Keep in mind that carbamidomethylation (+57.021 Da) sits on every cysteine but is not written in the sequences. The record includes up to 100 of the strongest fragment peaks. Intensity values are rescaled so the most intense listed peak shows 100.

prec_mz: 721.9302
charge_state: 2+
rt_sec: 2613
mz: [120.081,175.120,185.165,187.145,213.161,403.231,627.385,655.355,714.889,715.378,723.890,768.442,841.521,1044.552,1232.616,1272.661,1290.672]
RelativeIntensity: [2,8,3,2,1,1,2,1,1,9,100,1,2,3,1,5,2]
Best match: TLSSTVVAEPVVIK - 60%
Measured neutral mass: 1441.846 Da
What each peak is: {"a2": 187.15}

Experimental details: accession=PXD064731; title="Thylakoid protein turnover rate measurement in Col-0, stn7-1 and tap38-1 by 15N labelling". Sample from Arabidopsis thaliana. Recorded for this sample: strain: Col-0; genotype: wild type; treatment: 15N metabolic labelling. Enzyme: trypsin. The peptide ions were fragmented by HCD; the mass spectrometer was Orbitrap Exploris 240.